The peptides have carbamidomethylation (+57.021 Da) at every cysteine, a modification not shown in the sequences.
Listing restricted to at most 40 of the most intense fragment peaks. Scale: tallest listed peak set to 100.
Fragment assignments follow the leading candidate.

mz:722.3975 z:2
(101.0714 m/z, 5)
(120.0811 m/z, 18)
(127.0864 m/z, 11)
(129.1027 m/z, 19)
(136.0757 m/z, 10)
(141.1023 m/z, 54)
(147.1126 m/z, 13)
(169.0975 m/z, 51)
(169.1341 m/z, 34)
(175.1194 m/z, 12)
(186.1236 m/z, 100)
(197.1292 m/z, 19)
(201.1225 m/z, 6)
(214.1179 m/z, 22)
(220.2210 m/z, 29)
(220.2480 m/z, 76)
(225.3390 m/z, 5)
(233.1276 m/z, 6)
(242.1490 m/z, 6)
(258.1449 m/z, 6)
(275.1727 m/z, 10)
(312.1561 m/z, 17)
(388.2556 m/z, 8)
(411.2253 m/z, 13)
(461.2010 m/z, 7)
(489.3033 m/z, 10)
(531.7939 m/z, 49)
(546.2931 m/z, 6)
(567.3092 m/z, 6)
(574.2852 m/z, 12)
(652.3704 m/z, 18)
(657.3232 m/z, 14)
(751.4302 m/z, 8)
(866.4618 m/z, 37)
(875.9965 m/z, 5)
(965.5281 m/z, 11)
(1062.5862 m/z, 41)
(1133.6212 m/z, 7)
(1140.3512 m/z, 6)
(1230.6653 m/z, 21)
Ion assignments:
ion	m/z
immonium Q	101.0714
y1-H2O	129.1027
immonium Y	136.0757
internal PA-CO	141.1023
y1	147.1126
internal PA	169.0975
internal VP-CO	169.1341
a2	186.1236
internal VP	197.1292
b2	214.1179
internal IQ	242.1490
y2-NH3	258.1449
y2	275.1727
internal PVD	312.1561
y3	388.2556
internal PVDV	411.2253
y4	489.3033
y9++	531.7939
y10++	567.3092
internal PVDVY	574.2852
y5	652.3704
y6	751.4302
y7	866.4618
y8	965.5281
y9	1062.5862
y10	1133.6212
y11	1230.6653
Possible sequences:
  NVPAPVDVYTIQK: near certain
Modifications: none
Mass error: +2.4 ppm
Explained intensity: 75%
Backbone bonds with an ion: 11 of 12
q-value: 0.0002
Organism: Toxoplasma gondii
Observed mass: 1442.780 Da
Residues whose order the peaks leave open: N1-V2

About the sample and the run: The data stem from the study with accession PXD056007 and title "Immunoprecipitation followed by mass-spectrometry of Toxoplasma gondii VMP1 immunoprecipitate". Species: Toxoplasma gondii RH. Sample conditions: strain: RH TIR1; material: tachyzoites grown in human foreskin fibroblasts; genotype: VMP1 auxin-inducible degron, HA-tagged; treatment: no auxin (IAA); time: 48 h post-infection; extract: anti-HA immunoprecipitate. enzyme=trypsin. Precursors were fragmented using HCD; instrument: Q Exactive HF.